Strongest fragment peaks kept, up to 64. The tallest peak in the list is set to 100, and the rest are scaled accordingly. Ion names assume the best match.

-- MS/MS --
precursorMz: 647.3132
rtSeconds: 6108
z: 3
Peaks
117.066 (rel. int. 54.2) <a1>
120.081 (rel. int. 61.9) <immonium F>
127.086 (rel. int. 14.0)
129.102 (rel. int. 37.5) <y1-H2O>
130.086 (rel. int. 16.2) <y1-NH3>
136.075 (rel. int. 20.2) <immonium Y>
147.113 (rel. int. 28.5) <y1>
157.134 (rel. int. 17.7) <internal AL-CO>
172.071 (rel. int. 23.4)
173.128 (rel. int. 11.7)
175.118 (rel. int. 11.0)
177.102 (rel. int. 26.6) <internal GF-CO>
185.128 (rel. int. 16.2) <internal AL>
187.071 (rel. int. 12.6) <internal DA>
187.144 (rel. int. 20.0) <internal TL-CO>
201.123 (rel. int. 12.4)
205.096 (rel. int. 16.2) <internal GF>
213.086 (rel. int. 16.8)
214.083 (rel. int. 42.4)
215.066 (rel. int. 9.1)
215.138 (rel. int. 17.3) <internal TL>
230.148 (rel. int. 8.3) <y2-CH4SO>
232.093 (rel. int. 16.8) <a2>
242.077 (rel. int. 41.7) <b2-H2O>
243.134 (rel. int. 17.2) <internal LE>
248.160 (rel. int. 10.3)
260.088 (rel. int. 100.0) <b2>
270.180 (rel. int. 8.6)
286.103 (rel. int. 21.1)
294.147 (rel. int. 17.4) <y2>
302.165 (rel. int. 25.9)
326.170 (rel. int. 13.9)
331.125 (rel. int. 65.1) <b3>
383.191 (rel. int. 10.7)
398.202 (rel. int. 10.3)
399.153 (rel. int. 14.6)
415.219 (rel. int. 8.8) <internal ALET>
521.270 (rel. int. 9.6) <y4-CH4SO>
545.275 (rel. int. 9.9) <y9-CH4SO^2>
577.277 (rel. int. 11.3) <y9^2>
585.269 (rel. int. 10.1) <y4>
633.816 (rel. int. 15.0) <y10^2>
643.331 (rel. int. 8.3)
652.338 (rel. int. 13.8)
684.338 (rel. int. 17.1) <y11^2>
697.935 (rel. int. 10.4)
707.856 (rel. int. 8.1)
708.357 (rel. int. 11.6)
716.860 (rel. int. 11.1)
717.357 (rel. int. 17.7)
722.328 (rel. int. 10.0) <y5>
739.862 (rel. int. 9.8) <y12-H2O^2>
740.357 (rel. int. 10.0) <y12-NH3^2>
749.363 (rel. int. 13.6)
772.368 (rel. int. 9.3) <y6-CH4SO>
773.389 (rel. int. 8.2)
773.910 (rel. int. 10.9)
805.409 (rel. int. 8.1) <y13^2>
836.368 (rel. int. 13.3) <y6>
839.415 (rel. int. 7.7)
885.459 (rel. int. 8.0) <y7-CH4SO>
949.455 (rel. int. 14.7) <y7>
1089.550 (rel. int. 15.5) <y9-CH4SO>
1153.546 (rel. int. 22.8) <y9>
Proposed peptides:
1) (cam)-SDALETLGFLNHYQM(ox)K (70%)
Measured neutral mass: 1938.918 Da

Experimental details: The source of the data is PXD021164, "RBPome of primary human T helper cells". Derived from Homo sapiens. Digestion protease: trypsin. Measured on Q Exactive HF (HCD).